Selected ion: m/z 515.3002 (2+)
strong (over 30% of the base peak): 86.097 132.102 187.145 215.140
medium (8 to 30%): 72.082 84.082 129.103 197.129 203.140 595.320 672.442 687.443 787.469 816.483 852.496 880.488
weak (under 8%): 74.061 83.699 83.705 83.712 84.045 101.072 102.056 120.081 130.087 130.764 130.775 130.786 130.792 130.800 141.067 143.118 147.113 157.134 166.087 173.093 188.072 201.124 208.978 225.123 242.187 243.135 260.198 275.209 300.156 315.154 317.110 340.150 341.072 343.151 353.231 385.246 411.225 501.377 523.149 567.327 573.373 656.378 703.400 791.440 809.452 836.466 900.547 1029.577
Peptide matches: {"ELDVRITAL": "99%"}
Formula: C45H80N12O15; Precursor error: -0.7 ppm; Backbone bonds with an ion: 6 of 8; Protein match: Nucleoprotein TPR (TPR, P12270); Location: 1594-1602; Taxon: Homo sapiens
Peak assignments:
72.082 → imm V
74.061 → imm T
84.045 → imm E-H2O
86.097 → imm L/I
102.056 → a_1
132.102 → y_1
173.093 → int(TA)
203.140 → y_2
215.140 → a_2
225.123 → b_2-H2O
243.135 → b_2
340.150 → b_3-H2O
573.373 → y_5
595.320 → b_5-H2O
672.442 → y_6
787.469 → y_7
809.452 → b_7-H2O
880.488 → b_8-H2O
900.547 → y_8

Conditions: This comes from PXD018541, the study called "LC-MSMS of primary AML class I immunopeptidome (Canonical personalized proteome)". This sample is of Homo sapiens origin. Conditions of this sample: material: leukemic blasts; clinical group: acute myeloid leukemia; extract: MHC class I peptides. The peptides under study were measured in the absence of a protease digestion step. The mass spectrometer used for acquisition was Q Exactive HF.